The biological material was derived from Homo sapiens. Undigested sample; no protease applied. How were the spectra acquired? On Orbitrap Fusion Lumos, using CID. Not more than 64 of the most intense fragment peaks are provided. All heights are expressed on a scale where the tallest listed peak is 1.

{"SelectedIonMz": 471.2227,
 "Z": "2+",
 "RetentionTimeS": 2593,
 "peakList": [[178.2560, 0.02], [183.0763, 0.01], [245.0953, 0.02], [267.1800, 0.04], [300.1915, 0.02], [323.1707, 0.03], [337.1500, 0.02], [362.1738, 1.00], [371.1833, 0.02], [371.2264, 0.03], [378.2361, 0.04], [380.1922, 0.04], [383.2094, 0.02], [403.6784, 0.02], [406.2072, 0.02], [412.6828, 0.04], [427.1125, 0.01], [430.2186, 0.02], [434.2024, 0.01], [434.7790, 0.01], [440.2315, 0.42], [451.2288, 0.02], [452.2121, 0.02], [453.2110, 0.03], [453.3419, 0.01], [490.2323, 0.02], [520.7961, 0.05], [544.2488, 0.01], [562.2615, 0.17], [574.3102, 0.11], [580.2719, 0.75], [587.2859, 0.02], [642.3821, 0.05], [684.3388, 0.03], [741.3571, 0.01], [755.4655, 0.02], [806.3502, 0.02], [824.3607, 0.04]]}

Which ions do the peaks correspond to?
362.1738: y3, 580.2719: b6, 562.2615: b6-H2O, 824.3607: b8, 380.1922: int. GPPQ, 684.3388: y6, 323.1707: int. PPQ, 490.2323: y4, 245.0953: int. PM(+15.99), 587.2859: y5, 806.3502: b8-H2O, 452.2121: b5, 337.1500: b4-H2O, 741.3571: y7, 434.2024: b5-H2O, 183.0763: b2-H2O

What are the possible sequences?
EAGPPQPM(+15.99)V
How sure: almost certain
Lower-ranked matches: none found

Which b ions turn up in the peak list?
b5, b6 and b8.

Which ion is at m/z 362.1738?
The identity of the m/z 362.1738 peak is y3: the last 3 residues (PMV), charge 1+.